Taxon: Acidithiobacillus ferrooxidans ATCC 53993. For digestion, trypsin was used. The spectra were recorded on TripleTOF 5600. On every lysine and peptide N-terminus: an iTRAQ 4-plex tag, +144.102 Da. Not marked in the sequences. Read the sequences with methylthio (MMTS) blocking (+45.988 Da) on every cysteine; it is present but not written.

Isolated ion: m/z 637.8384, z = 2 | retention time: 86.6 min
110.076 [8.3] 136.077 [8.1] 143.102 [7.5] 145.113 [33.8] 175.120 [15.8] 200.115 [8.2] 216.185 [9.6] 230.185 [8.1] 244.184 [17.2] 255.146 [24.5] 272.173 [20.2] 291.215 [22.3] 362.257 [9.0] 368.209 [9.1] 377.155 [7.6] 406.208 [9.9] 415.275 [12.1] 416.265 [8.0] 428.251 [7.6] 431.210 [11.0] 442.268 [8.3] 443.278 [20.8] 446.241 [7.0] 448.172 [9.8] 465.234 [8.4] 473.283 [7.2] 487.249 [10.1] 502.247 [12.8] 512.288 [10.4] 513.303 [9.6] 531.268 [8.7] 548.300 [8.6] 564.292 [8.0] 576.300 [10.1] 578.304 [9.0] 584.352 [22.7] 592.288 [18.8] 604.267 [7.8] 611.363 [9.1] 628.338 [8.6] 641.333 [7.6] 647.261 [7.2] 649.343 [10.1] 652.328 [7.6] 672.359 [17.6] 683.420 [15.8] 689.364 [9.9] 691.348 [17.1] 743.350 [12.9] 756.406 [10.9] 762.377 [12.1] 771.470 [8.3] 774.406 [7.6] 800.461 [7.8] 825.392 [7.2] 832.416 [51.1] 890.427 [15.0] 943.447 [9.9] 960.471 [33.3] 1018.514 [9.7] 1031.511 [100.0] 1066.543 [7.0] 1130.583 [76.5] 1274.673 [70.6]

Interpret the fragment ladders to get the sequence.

Precursor m/z = 637.8384, charge = 2+, neutral mass = 1273.662 Da.

y series (read from the C-terminus; start 19.018, water plus a proton):
y1 175.120: +156.102 = R
y2 272.173: +97.053 = P
y4 442.268: +170.095 = a gap, perhaps A + V, or G + L/I
y6 584.352: +142.084 = perhaps A + A
y7 683.420: +99.068 = V
y8 832.416: +148.996 = C(+45.99)
y9 960.471: +128.055 = Q
y10 1031.511: +71.040 = A
The whole peptide (MH+) lies 243.16 above the last y ion, matching V with the terminal +144.10

b series, N-terminal end first, starting from the mass of a proton (1.007):
b(n) 443.278: +442.271 = an unassigned stretch
b(n) 691.348: +248.070 = a gap, perhaps C(+45.99) + V, or M(+15.99) + T
b(n) 762.377: +71.029 = A
b(n) 890.427: +128.050 = a gap, perhaps Q, or A + G
Remaining mass between the last b ion and MH+ - H2O: 366.23 = an unassigned stretch

b 762.377 plus y 442.268 differs from the neutral mass plus two protons by 71.03 = A
b 890.427 plus y 442.268 differs from the neutral mass plus two protons by 57.02 = G
b 890.427 plus y 272.173 differs from the neutral mass plus two protons by 113.08 = L/I

The matched peptide is VAQCVAAGIPR, calculated mass 1273.676 Da. The ladders do not distinguish L from I.

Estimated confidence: 99%
Peaks accounted for: 175.120 [y1]; 216.185 [a1]; 255.146 [y2-17]; 272.173 [y2]; 415.275 [a3]; 442.268 [y4]; 443.278 [b3]; 448.172 [AQCV internal]; 584.352 [y6]; 683.420 [y7]; 691.348 [b5]; 762.377 [b6]; 832.416 [y8]; 890.427 [b8]; 943.447 [y9-17]; 960.471 [y9]; 1031.511 [y10]